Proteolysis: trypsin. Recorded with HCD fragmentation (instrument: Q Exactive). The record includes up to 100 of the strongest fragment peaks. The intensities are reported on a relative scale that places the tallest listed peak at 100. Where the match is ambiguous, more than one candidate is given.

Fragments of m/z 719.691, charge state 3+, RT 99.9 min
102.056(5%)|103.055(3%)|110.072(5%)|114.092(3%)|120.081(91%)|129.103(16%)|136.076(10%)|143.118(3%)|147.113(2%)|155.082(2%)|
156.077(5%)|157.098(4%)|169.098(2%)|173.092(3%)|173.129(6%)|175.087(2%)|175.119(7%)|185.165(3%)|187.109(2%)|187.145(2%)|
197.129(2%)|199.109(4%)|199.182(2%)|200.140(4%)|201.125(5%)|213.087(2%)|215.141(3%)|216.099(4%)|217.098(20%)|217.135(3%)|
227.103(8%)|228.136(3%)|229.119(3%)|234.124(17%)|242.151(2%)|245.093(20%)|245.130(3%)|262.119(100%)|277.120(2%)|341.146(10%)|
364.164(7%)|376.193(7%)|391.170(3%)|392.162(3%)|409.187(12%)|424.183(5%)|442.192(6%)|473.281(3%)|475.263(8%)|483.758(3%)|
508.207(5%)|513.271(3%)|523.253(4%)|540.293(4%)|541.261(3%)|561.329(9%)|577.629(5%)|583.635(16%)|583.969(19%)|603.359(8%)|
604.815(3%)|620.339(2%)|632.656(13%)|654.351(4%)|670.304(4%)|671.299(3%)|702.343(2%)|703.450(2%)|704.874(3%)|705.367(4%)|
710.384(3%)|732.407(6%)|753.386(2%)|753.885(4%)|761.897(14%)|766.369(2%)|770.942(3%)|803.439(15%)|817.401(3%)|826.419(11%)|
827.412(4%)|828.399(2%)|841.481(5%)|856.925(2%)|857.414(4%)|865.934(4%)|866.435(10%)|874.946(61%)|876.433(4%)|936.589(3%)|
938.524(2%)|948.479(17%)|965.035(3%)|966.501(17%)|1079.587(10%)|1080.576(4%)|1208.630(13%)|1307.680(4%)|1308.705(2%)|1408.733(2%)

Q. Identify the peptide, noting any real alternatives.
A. FNFPENTVELYAEKVNSR 99%

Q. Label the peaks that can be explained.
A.
| m/z | ion |
|---|---|
| 262.12 | b2 |
| 120.08 | immonium F |
| 874.95 | y15^2+ |
| 245.09 | b2-NH3 |
| 583.97 | y15^3+ iso1 |
| 234.12 | a2 |
| 966.50 | y8 |
| 583.64 | y15^3+ |
| 803.44 | y7 |
| 761.90 | y13^2+ |
| 1208.63 | y10 |
| 632.66 | y16^3+ |
| 409.19 | b3 |
| 826.42 | y14^2+ |
| 866.44 | y15-NH3^2+ |
| 341.15 | internal PEN |
| 1079.59 | y9 |
| 136.08 | immonium Y |
| 603.36 | y5 |
| 227.10 | internal PE |
| 475.26 | y4 |
| 376.19 | y3 |
| 175.12 | y1 |
| 732.41 | y6 |
| 173.13 | internal TV-CO |
| 442.19 | internal PENT |
| 201.13 | internal TV |
| 102.06 | immonium E |
| 199.11 | internal PE-CO |
| 670.30 | internal PENTVE |
| 216.10 | internal NT |
| 753.89 | y13-NH3^2+ iso1 |
| 654.35 | y11^2+ |
| 540.29 | y9^2+ |
| 865.93 | y15-H2O^2+ |
| 704.87 | y12^2+ |
| 245.13 | internal FP |
| 217.14 | internal FP-CO |
| 229.12 | internal VE |
| 604.82 | y10^2+ |
| 483.76 | y8^2+ |
| 392.16 | b3-NH3 |
| 541.26 | internal PENTV |
| 753.39 | y13-NH3^2+ |
| 1408.73 | y12 |